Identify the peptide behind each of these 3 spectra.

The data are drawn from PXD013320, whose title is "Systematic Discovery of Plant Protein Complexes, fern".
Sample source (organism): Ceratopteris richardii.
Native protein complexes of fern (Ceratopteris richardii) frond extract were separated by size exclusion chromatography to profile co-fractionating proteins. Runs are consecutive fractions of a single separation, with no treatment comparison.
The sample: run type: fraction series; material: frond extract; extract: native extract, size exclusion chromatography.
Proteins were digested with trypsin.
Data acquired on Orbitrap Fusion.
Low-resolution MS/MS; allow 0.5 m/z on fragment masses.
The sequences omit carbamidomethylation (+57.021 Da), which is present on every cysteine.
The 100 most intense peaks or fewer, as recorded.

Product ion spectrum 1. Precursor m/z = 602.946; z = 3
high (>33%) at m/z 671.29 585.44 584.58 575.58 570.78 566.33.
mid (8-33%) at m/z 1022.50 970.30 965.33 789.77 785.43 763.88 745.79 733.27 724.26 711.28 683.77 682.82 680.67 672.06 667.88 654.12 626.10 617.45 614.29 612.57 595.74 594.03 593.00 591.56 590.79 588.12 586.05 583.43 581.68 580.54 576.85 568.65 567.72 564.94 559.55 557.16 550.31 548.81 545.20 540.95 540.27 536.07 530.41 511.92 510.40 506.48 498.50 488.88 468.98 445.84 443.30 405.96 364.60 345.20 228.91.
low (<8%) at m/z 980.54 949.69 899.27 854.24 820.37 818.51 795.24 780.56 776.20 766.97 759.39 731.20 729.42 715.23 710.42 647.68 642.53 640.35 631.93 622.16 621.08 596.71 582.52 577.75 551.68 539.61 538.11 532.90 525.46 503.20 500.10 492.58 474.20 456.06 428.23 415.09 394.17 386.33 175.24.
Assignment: VELSHGGGGGGGGGGGGGGGGGPR [firm, 99%]
Modifications: none
Formula: C70H111N29O28
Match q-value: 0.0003
Residues whose order the peaks leave open: V1-E2, S4-H5, G21-P23
Fragment assignments: y1 = 175.24; y4 = 386.33; y5 = 443.30; b13^2 = 511.92; y16^2 = 536.07; b14^2 or y7-NH3 = 540.27; y7 = 557.16; b5 = 566.33; y18^2 = 593.00; y8 = 614.29; b17^2 = 626.10; y9 = 671.29; b19^2 = 682.82; y10-H2O = 710.42; b20^2 or y10-NH3 = 711.28; y21^2 = 733.27; y11 = 785.43; y22^2 = 789.77; y13 = 899.27; b12 = 965.33; b13 = 1022.50

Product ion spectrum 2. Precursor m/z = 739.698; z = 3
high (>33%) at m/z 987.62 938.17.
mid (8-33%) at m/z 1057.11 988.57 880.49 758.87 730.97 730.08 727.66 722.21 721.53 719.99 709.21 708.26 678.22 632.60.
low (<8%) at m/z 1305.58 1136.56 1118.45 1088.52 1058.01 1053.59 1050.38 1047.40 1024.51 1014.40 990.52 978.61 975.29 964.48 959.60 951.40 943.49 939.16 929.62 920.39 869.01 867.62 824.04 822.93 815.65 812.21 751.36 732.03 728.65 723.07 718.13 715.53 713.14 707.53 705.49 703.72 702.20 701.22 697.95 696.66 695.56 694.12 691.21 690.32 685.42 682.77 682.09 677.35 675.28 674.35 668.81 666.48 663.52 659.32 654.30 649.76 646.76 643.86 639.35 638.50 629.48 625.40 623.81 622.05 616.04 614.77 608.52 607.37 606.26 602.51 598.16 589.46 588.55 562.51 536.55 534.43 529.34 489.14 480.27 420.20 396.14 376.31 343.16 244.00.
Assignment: NEVDDEALFLHTSGTTSRPK [good, 95%]
Modifications: none
Formula: C94H149N27O35
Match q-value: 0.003
Residues whose order the peaks leave open: N1-V3, D5-E6, A7-K20
Fragment assignments: b3 = 343.16; b6 = 702.20; y14^2 = 758.87; y16^2 = 880.49; y17^2 = 938.17; y18^2 or b18^2 = 987.62

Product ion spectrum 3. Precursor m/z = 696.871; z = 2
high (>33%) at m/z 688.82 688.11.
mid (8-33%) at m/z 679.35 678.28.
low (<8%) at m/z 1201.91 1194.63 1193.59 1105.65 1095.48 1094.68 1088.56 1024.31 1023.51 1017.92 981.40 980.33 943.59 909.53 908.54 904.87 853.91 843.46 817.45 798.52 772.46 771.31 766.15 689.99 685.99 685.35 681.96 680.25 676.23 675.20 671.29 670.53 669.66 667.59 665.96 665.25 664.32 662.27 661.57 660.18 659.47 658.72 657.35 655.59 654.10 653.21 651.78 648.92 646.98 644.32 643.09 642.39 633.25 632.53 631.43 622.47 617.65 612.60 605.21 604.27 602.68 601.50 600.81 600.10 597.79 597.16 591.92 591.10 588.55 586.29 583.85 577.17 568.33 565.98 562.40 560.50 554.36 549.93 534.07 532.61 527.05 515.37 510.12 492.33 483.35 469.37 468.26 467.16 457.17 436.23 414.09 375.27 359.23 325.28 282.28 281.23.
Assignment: QAVADHANNLALR [firm, 99%]
Modifications: none
Formula: C58H97N21O19
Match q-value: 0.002
Residues whose order the peaks leave open: Q1-A4, A7-L10, A11-R13
Fragment assignments: b3-NH3 = 282.28; y3 = 359.23; b5-H2O = 467.16; b6-NH3 = 605.21; a7 = 665.25; parent-H2O^2 = 688.11; parent-NH3^2 = 688.82; y7 = 771.31; y7 iso1 = 772.46; y8 = 908.54; y9 = 1023.51